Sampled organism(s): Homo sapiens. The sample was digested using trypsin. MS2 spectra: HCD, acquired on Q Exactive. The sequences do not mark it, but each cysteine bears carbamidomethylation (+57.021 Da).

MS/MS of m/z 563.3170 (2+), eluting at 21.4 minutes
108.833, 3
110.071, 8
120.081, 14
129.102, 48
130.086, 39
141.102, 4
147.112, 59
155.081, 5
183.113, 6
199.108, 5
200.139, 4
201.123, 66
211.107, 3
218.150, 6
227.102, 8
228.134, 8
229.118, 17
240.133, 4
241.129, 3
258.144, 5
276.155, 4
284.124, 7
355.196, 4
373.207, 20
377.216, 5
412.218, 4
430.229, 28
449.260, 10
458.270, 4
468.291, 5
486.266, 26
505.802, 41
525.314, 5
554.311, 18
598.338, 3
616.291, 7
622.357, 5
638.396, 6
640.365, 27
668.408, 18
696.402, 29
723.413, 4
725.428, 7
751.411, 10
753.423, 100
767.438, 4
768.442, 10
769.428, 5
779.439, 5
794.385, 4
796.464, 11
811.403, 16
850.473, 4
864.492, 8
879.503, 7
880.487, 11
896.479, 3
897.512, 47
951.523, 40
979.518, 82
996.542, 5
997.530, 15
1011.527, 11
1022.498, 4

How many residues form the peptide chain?
It contains 10 residues.

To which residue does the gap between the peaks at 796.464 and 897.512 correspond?
Gap of 101.048 observed, consistent with residue mass 101.048 for threonine (T).

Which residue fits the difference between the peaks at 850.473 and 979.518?
The observed gap, 129.045, agrees with the residue mass of glutamate (E), 129.043.

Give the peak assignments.
y1 +K 147.112
y2 +E 276.155
y3 +P 373.207
y4 +G 430.229
y6 +PL 640.365
y7 +R 796.464
y8 +T 897.512
y8^2+ 449.260
y9^2+ +L 505.802
b2 +DL 229.118
b4 +TR 486.266
b6 +PL 696.402
b7 +G 753.423
b7^2+ 377.216
b8 +P 850.473
b9 +E 979.518
y1-18 129.102
y1-17 130.086
y2-18 258.144
y3-18 355.196
y4-18 412.218
y6-18 622.357
y7-17 779.439
y8-18 879.503
y8-17 880.487
b2-18 211.107
a2 201.123
a4 458.270
a6 668.408
a7 725.428
a9 951.523
precursor-18^2+ 554.311
GP internal 155.081
PE-28 internal 199.108
PE internal 227.102
GPE internal 284.124
LTRP internal 468.291

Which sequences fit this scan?
DLTRPLGPEK
Match confidence: near certain
Also possible: none in contention

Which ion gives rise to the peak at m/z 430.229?
The annotation at m/z 430.229 is y4, which stands for the last 4 residues (GPEK), charge 1+.

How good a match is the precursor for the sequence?
Calculation gives m/z 563.3168, hence an error of +0.4 ppm.

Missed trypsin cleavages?
Zero.